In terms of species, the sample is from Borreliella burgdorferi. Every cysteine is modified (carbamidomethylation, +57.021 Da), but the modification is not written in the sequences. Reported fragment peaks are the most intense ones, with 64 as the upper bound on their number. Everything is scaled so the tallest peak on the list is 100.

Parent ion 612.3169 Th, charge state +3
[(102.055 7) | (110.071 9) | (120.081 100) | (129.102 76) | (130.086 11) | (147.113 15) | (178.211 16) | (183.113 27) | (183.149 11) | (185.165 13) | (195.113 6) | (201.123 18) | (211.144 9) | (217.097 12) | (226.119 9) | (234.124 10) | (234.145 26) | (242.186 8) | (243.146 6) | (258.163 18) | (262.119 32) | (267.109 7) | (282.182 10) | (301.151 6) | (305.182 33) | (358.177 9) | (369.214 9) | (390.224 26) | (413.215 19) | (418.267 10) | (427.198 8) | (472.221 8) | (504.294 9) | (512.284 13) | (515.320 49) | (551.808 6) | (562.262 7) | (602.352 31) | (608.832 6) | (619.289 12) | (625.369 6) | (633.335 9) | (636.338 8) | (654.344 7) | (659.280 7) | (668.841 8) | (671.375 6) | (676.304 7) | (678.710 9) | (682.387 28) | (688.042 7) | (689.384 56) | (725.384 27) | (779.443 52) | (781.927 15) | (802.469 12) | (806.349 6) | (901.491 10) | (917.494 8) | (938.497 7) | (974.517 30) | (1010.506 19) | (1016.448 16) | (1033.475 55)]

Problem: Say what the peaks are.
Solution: 147.113 y(1) +K; 234.145 y(2) +S; 305.182 y(3) +A; 418.267 y(4) +I; 515.320 y(5) +P; 258.163 y(5)²⁺; 602.352 y(6) +S; 689.384 y(7) +S; 802.469 y(8) +I; 917.494 y(9) +D; 974.517 y(10) +G; 551.808 y(11)²⁺ +K; 608.832 y(12)²⁺ +N; 358.177 b(3) +(pyro)-EVF; 472.221 b(4) +N; 619.289 b(5) +F; 1033.475 b(9); 129.102 y(1)-H2O; 130.086 y(1)-NH3; 201.123 y(4)-NH3²⁺; 671.375 y(7)-H2O; 1016.448 b(9)-NH3; 183.113 a(2); 183.149 int(PI-CO); 211.144 int(PI); 234.124 int(FN-CO); 243.146 int(NK); 262.119 int(FN); 282.182 int(PIA); 301.151 int(KGD); 369.214 int(SPIA); 102.055 Imm-E; 120.081 Imm-F

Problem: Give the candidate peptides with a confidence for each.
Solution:
* (pyro)-EVFNFNKGDISSPIASK (confidence 0.99)

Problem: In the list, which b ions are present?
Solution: b3, b4, b5 and b9.

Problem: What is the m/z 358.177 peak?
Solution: Ion b(3) is the peak at m/z 358.177: the first 3 residues (EVF), charge 1+.

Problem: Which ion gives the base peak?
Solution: At m/z 120.081 the ion is Imm-F, which denotes the immonium ion of phenylalanine.

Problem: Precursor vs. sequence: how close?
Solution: The error is +1.5 ppm, given a calculated m/z of 612.3160.